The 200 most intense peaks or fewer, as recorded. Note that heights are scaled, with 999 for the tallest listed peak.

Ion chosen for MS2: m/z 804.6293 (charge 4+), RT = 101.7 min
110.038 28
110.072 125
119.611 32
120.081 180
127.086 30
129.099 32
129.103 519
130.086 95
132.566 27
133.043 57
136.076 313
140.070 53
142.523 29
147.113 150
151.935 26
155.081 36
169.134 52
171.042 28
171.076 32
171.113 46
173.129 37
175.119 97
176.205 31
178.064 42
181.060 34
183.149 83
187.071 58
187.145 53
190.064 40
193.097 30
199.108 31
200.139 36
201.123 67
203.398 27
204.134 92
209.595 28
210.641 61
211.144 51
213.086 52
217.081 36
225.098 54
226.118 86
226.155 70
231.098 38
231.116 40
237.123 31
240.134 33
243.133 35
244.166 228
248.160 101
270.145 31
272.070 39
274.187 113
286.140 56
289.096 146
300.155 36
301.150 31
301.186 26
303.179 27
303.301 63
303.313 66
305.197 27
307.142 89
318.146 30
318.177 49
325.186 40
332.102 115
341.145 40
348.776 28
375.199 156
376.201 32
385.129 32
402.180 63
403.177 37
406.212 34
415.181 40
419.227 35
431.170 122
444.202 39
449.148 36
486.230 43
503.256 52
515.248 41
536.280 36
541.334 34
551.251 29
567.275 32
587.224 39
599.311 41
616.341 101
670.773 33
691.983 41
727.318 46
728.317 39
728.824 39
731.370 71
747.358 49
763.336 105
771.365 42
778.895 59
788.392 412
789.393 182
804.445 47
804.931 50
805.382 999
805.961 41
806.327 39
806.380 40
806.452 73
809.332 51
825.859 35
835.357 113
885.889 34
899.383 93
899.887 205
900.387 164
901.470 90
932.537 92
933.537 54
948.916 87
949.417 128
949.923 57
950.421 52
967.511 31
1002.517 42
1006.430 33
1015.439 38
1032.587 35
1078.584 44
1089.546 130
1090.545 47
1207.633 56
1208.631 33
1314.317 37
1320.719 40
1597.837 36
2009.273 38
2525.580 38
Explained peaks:
147.113  y1
204.134  y2
318.177  y3
375.199  y4
503.256  y5
616.341  y6
731.370  y7
788.392  y8
901.470  y9
1002.517  y10
1089.546  y11
332.102  b2
431.170  b3
670.773  b11++
727.318  b12++
899.383  b16++
948.916  b17++
129.103  y1-H2O
130.086  y1-NH3
301.150  y3-NH3
486.230  y5-NH3
599.311  y6-NH3
300.155  y6-NH3++
771.365  y8-NH3
536.280  y11-H2O++
587.224  b5-H2O
825.859  b15-H2O++
190.064  a1
403.177  a3
286.140  GEV internal
318.146  MVS internal
385.129  SHC(+57.02) internal
110.072  imm. H
133.043  imm. C(cam)
376.201  y4 13C
789.393  y8 13C
949.417  b17++ 13C
949.923  b17++ 13C2
950.421  b17++ 13C3
1090.545  y11 13C
Suggested sequence: (+57.02)-C(+57.02)NVSSLHTSHC(+57.02)LASGEVMVSTLGDLQGNGK
Match confidence: 0.75
Also possible: none of these (0.25)

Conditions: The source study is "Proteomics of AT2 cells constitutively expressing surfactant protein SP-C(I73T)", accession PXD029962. Organism: Mus musculus. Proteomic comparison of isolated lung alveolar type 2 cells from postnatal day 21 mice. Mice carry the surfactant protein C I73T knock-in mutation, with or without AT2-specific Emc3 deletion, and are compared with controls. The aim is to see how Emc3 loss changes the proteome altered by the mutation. AT2 cells isolated, proteins extracted by MPLEx, reduced, alkylated, trypsin digested, C18 desalted; nanoLC (70 cm C18) on Q Exactive HF-X, data-dependent HCD, label-free. Sample details: strain: C57BL/6J; material: isolated lung alveolar type 2 cells; genotype: Sftpc I73T knock-in with Emc3 deletion in AT2 cells (I73T/CreERT;Emc3 flox/flox). Digestion enzyme: trypsin. For these spectra the fragmentation method was HCD.